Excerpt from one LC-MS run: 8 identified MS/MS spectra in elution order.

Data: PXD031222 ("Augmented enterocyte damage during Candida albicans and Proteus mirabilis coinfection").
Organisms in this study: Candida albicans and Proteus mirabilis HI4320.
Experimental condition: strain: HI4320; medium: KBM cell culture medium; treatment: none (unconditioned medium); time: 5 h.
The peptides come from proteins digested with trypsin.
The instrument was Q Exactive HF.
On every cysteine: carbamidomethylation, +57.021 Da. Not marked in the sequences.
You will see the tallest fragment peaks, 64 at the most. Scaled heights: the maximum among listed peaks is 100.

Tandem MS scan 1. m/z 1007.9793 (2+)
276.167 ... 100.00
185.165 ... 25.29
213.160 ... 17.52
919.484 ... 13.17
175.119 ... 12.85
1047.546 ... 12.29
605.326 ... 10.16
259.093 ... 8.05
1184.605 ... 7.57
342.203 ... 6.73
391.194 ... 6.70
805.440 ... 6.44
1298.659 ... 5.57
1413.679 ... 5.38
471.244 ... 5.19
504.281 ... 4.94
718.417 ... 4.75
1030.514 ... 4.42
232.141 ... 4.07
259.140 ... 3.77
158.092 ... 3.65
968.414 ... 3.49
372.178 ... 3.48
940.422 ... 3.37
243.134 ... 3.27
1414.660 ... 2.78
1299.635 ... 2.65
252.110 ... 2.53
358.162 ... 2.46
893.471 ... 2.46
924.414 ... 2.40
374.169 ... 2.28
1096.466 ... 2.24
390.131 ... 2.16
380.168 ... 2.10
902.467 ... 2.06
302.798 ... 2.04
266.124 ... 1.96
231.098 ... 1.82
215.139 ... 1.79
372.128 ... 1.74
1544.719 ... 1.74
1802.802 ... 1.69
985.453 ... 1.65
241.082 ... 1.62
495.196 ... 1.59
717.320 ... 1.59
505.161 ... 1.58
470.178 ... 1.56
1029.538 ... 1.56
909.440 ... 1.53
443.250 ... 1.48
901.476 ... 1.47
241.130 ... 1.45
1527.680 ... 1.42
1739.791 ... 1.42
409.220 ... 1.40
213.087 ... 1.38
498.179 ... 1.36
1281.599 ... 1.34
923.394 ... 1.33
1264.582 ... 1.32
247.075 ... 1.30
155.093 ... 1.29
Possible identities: {"VIEEMDNHQNSLTLDTR": "99%"}
Precursor mass error: +0.7 ppm | Backbone bonds with an ion: 15 of 16 | Organism: Proteus mirabilis
Assigned peaks:
ion	m/z
y1-NH3	158.09
y1	175.12
a2	185.17
b2	213.16
int. LT	215.14
int. EE-CO	231.10
int. EE-H2O	241.08
int. IE	243.13
int. MD	247.08
int. NH	252.11
int. EE	259.09
y2-NH3	259.14
int. HQ	266.12
y2	276.17
b3	342.20
int. IEE	372.18
y3-NH3	374.17
int. NHQ	380.17
int. EEM	390.13
y3	391.19
a4	443.25
b4	471.24
int. DNHQ	495.20
int. MDNH	498.18
y4	504.28
int. EEMD	505.16
y5	605.33
b6	717.32
y6	718.42
y7	805.44
y8-H2O	901.48
y8-NH3	902.47
y8	919.48
a8	940.42
b8	968.41
y9-H2O	1029.54
y9-NH3	1030.51
y9	1047.55
b9	1096.47
y10	1184.61
y11	1298.66
y12	1413.68
y13-NH3	1527.68
y13	1544.72
b15	1739.79
y15	1802.80

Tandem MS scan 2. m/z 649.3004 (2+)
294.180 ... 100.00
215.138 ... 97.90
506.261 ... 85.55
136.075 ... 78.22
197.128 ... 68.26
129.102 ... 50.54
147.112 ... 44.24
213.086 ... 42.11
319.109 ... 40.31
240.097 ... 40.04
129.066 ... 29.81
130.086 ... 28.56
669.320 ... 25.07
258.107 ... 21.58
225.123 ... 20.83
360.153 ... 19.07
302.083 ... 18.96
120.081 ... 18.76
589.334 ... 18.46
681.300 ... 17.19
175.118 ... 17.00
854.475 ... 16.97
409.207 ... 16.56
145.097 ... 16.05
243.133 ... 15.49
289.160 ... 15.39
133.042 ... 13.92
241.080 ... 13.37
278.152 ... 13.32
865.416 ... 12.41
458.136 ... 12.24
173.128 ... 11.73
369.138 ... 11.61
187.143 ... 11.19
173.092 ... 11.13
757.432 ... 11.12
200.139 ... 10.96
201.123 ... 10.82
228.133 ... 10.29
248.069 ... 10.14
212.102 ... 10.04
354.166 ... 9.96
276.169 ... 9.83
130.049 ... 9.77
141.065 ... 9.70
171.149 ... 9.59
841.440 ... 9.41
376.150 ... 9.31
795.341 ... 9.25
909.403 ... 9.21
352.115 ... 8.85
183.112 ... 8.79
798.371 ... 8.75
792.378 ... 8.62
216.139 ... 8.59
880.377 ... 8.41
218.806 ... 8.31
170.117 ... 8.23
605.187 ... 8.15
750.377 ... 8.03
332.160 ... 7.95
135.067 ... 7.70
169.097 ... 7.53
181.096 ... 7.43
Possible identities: {"ELEQEYPDFK": "99%"}
Precursor mass error: -0.9 ppm | Backbone bonds with an ion: 7 of 9 | Organism: Proteus mirabilis
Assigned peaks:
ion	m/z
imm. F	120.08
y1-H2O	129.10
y1-NH3	130.09
imm. Y	136.08
y1	147.11
int. PD	213.09
a2	215.14
a2 isotope	216.14
b2-H2O	225.12
int. EQ-H2O	240.10
b2	243.13
int. EQ	258.11
y2-H2O	276.17
y2	294.18
b3-H2O	354.17
int. PDF	360.15
int. YPD	376.15
y3	409.21
y4	506.26
y5	669.32
y6	798.37
y7-NH3	909.40

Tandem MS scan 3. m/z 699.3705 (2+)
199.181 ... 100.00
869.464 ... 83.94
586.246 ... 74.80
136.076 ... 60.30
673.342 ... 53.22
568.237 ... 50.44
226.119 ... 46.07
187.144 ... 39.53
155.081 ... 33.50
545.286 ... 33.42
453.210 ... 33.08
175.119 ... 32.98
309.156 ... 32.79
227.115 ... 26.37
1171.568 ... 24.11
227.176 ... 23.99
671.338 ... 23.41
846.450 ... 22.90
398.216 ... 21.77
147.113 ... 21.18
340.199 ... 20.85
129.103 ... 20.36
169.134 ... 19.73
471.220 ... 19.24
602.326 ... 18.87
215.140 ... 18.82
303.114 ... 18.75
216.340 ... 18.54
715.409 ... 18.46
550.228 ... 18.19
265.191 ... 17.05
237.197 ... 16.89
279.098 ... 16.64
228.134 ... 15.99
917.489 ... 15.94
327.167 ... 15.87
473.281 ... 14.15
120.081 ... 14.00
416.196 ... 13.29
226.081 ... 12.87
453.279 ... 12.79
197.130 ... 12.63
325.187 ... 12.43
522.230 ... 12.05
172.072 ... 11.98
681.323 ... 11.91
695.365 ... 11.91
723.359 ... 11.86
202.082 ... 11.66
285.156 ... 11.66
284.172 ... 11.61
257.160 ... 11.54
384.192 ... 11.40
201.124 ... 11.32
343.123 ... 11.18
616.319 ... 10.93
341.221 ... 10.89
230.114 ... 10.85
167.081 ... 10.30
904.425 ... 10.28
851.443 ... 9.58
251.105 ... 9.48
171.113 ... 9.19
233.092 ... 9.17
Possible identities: {"IIGGGMPVGAFGGHK": "99%"}
Precursor mass error: -1.5 ppm | Backbone bonds with an ion: 9 of 14 | Organism: Proteus mirabilis
Assigned peaks:
ion	m/z
imm. F	120.08
y1-H2O	129.10
y1	147.11
int. GGG	172.07
a2	199.18
b2	227.18
int. IGG	228.13
y2	284.17
int. IGGG	285.16
int. GGGM	303.11
int. PVGA	325.19
b4	341.22
y4	398.22
y5	545.29
y6	616.32
y7	673.34
y9	869.46
y13	1171.57

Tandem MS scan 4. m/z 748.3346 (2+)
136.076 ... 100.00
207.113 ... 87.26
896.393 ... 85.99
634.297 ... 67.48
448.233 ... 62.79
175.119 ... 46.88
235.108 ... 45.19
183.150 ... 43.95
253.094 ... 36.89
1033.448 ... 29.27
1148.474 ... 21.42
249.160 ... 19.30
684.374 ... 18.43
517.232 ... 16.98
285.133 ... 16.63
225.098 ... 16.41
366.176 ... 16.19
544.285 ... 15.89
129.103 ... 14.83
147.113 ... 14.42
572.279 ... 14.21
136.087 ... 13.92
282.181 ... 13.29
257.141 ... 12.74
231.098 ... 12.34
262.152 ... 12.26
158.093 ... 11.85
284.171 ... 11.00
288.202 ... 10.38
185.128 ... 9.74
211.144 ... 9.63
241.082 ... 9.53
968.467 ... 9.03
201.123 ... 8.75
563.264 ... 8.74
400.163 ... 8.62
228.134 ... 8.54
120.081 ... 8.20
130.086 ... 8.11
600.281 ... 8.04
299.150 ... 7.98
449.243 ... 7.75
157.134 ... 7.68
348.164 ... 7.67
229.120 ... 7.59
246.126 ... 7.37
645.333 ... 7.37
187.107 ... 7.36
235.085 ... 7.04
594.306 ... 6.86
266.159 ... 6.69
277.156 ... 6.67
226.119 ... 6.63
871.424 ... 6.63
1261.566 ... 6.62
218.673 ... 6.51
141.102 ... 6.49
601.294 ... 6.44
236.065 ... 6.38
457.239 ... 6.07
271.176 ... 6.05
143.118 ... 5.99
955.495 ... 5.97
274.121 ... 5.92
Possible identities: {"AYLDHFDADCLR": "99%"}
Precursor mass error: -1.0 ppm | Backbone bonds with an ion: 9 of 11 | Organism: Proteus mirabilis
Assigned peaks:
ion	m/z
imm. F	120.08
imm. Y	136.08
y1-NH3	158.09
y1	175.12
int. LD-CO	201.12
a2	207.11
int. DH-CO	225.10
int. LD	229.12
b2	235.11
int. CL-CO	246.13
int. YL-CO	249.16
int. DH	253.09
int. HF-CO	257.14
y2-NH3	271.18
int. CL	274.12
int. YL	277.16
int. HF	285.13
y2	288.20
int. LDH	366.18
int. DHF	400.16
y3	448.23
y8^2+	517.23
y4	563.26
a5	572.28
b5	600.28
y5	634.30
y7	896.39
y8	1033.45
y9	1148.47
y10	1261.57

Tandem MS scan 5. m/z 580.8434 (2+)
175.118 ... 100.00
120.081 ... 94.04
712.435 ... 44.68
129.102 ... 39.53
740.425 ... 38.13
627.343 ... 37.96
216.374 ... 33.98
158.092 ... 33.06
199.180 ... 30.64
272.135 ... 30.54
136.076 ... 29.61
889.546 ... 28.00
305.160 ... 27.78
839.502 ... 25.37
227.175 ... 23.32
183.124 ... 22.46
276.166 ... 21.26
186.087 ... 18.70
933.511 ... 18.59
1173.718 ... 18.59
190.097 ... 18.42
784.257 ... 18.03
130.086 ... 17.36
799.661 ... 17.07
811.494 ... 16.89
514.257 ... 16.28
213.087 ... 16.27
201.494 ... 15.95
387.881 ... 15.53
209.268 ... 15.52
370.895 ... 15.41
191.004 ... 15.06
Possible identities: {"RDLELIVFR": "99%"}
Precursor mass error: +0.8 ppm | Backbone bonds with an ion: 6 of 8 | Organism: Proteus mirabilis
Assigned peaks:
ion	m/z
imm. F	120.08
y1-NH3	158.09
y1	175.12
int. LI-CO	199.18
int. LI	227.18
b2	272.14
y2-NH3	305.16
b4	514.26
b5	627.34
a6	712.44
b6	740.43
b7	839.50
y7	889.55

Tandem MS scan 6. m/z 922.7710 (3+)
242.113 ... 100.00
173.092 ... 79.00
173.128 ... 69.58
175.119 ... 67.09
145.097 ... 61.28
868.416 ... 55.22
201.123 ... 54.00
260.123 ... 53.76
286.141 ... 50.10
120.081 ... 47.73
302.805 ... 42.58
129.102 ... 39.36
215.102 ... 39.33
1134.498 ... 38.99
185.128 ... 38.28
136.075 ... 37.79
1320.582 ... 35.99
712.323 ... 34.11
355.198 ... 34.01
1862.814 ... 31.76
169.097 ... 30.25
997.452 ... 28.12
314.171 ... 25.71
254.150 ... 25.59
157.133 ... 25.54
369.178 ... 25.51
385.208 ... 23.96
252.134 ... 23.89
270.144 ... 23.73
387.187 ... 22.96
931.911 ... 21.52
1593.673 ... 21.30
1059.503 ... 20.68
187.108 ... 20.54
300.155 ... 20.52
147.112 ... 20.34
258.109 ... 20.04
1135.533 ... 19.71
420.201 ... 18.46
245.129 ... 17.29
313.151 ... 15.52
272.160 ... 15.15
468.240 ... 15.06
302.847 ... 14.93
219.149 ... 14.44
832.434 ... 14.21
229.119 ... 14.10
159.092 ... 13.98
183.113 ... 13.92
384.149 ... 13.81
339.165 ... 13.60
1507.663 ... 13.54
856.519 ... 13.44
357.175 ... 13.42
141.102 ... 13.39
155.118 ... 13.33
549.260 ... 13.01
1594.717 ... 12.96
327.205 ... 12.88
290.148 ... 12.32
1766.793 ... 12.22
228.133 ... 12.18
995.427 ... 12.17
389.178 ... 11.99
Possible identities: {"TASIADVVFPATSWGEHEGVYTSADR": "90%"}
Precursor mass error: -0.8 ppm | Backbone bonds with an ion: 12 of 25
Assigned peaks:
ion	m/z
imm. F	120.08
imm. Y	136.08
int. PA-CO	141.10
a2	145.10
int. IA-CO	157.13
imm. W	159.09
int. PA	169.10
b2	173.09
int. SI-CO	173.13
y1	175.12
int. SI-H2O	183.11
int. IA	185.13
int. DV-CO	187.11
int. SI	201.12
int. DV	215.10
b3-H2O	242.11
int. FP	245.13
int. PAT-H2O	252.13
int. ASI-H2O	254.15
b3	260.12
int. PAT	270.14
int. ASI	272.16
int. ADV	286.14
y2	290.15
int. IAD	300.16
int. DVV	314.17
b4-H2O	355.20
int. PATS	357.18
int. ADVV	385.21
int. SIAD	387.19
y5	549.26
y6	712.32
y8	868.42
y17^2+	931.91
y9	997.45
y10	1134.50
y12	1320.58
y14	1593.67
y17	1862.81

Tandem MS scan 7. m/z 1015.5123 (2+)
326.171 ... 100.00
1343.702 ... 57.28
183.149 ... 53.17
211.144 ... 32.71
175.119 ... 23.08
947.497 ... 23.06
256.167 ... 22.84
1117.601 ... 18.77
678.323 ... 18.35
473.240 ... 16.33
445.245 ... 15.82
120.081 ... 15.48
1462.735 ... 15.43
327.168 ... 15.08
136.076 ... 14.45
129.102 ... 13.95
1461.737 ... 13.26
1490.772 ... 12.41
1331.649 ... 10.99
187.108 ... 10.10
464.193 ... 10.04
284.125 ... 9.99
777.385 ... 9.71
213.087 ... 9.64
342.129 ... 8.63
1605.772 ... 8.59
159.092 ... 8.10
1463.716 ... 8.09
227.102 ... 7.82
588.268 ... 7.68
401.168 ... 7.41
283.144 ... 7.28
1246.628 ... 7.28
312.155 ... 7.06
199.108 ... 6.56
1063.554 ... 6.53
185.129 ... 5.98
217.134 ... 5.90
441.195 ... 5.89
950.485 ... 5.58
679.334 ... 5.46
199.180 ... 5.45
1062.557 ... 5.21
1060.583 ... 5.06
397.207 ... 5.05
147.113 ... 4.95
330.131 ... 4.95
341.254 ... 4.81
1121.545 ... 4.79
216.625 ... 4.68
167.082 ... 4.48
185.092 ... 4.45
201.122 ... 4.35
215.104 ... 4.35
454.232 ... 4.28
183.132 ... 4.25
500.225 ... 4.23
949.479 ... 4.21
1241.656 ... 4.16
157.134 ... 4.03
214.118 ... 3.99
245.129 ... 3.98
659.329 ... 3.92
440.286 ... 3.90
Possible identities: {"DVPIDFPEGLGLVTICER": "99%"}
Precursor mass error: -4.4 ppm | Backbone bonds with an ion: 13 of 17 | Organism: Proteus mirabilis
Assigned peaks:
ion	m/z
imm. F	120.08
y1	175.12
a2	187.11
b2	215.10
int. PEG	284.13
b3	312.16
int. PID	326.17
int. PEGL	397.21
int. PEGLG	454.23
y3	464.19
int. PIDF	473.24
y5	678.32
y6	777.39
y8	947.50
y17-NH3^2+	949.48
y9	1060.58
y10	1117.60
y11	1246.63
y12	1343.70
y13	1490.77
y14	1605.77

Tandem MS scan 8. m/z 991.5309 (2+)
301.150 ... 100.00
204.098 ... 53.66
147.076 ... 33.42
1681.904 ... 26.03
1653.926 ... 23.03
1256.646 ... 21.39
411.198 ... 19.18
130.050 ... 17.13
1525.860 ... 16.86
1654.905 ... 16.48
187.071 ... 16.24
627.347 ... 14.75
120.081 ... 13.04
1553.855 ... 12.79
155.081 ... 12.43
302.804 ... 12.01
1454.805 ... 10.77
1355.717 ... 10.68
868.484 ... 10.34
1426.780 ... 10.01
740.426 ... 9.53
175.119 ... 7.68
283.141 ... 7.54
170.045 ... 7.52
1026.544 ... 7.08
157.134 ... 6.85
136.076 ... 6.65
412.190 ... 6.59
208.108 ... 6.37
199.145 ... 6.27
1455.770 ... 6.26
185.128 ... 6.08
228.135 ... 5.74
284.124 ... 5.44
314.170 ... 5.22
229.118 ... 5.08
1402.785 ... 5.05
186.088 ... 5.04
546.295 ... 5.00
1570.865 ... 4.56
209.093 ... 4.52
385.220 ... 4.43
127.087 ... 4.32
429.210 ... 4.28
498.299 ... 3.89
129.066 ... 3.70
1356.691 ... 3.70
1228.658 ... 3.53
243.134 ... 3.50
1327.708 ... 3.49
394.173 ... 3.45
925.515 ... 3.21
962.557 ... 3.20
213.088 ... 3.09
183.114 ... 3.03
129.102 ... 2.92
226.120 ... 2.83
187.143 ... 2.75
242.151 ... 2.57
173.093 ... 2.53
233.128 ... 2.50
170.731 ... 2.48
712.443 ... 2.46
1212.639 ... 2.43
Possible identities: {"RVEIEIQGTTEVVVQPGQ": "99%"}
Precursor mass error: -0.4 ppm | Backbone bonds with an ion: 14 of 17 | Organism: Proteus mirabilis
Assigned peaks:
ion	m/z
int. PG-CO	127.09
y1-H2O	129.07
y1-NH3	130.05
y1	147.08
int. PG	155.08
y2-H2O	186.09
y2-NH3	187.07
int. VV	199.15
y2	204.10
int. QP	226.12
int. VQ	228.14
int. VE	229.12
int. IQ	242.15
int. EI	243.13
y3-H2O	283.14
y3-NH3	284.12
y3	301.15
b3	385.22
y4-H2O	411.20
y4-NH3	412.19
y4	429.21
b4	498.30
b5	627.35
b6	740.43
b7	868.48
b8	925.52
b9	1026.54
a11	1228.66
b11	1256.65
b12	1355.72
a13	1426.78
b13	1454.81
a14	1525.86
b14	1553.86
a15	1653.93
b15	1681.90